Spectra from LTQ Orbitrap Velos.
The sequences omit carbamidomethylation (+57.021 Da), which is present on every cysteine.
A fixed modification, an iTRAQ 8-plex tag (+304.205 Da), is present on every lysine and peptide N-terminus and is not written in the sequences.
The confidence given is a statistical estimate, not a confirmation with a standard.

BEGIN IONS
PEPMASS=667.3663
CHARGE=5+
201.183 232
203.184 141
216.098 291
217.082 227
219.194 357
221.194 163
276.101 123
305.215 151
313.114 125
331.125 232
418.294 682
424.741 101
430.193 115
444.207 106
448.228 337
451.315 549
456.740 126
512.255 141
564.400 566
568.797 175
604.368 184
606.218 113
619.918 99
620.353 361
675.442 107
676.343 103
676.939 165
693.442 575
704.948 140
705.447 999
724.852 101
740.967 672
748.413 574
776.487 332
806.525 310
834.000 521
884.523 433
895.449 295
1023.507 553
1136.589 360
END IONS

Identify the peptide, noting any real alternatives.
1) ISDQM[Oxidation]QINTDVTDAAGNKIEIK	0.99

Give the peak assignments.
451.315 y1, 564.400 y2, 693.442 y3, 806.525 y4, 619.918 y5^2, 676.939 y6^2, 705.447 y7^2, 740.967 y8^2, 776.487 y9^2, 834.000 y10^2, 884.523 y11^2, 418.294 b1, 620.353 b3, 748.413 b4, 895.449 b5, 1023.507 b6, 1136.589 b7, 675.442 y3-H2O, 216.098 int NT, 217.082 int TD, 276.101 int QM[Oxidation], 313.114 int SDQ-H2O, 331.125 int SDQ, 430.193 int NTDV, 444.207 int INTD, 604.368 int GNK, 305.215 whole tag

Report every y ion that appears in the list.
y1, y2, y3, y4, y5, y6, y7, y8, y9, y10 and y11.